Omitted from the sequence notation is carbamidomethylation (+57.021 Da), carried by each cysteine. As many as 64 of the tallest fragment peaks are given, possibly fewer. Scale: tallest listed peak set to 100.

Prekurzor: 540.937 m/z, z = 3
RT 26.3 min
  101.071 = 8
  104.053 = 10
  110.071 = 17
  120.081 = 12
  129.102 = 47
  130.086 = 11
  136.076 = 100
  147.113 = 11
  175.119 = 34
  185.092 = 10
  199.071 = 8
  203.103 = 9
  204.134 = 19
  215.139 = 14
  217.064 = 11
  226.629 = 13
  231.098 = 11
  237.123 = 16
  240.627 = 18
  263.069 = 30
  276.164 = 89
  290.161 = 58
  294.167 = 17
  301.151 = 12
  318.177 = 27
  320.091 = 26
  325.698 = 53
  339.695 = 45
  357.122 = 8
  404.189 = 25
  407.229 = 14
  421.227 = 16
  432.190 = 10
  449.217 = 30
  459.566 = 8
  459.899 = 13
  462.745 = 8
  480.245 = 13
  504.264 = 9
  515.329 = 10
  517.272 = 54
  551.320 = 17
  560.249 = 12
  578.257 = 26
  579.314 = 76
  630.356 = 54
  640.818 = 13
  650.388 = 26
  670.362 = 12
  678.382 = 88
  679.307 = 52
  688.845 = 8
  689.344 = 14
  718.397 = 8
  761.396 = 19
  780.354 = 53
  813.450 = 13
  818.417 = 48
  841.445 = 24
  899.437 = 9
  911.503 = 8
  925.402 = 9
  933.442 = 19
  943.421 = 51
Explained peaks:
m/z 147.113: y1 +K
m/z 204.134: y2 +G
m/z 318.177: y3 +N
m/z 449.217: y4 +M
m/z 578.257: y5 +E
m/z 679.307: y6 +T
m/z 780.354: y7 +T
m/z 943.421: y8 +Y
m/z 294.167: b2 +HR
m/z 480.245: b3 +W
m/z 240.627: b3²⁺
m/z 579.314: b4 +V
m/z 290.161: b4²⁺
m/z 678.382: b5 +V
m/z 339.695: b5²⁺
m/z 841.445: b6 +Y
m/z 421.227: b6²⁺
m/z 129.102: y1-H2O
m/z 130.086: y1-NH3
m/z 301.151: y3-NH3
m/z 432.190: y4-NH3
m/z 560.249: y5-H2O
m/z 925.402: y8-H2O
m/z 462.745: b7-H2O²⁺
m/z 551.320: a4
m/z 650.388: a5
m/z 813.450: a6
m/z 185.092: int TT-H2O
m/z 203.103: int TT
m/z 231.098: int TE
m/z 104.053: M immonium
m/z 110.071: H immonium
m/z 136.076: Y immonium
Proposed sequence: HRWVVYTTEMNGK
How sure: very high, 99%
Also possible: -
Mods: none; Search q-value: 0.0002; Source protein: NADH dehydrogenase [ubiquinone] 1 alpha subcomplex subunit 12 (NDUFA12, Q9UI09); Observed mass: 1619.789 Da

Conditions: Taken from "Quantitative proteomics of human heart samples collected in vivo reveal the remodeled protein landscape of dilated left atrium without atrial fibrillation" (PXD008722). Sample origin: Homo sapiens. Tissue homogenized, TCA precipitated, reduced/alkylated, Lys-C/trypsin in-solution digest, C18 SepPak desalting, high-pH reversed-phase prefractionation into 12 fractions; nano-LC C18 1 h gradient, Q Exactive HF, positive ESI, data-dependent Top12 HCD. Recorded for this sample: material: right atrium biopsy; clinical group: mitral valve regurgitation; fraction: 1. Digested with trypsin. Fragmented using HCD.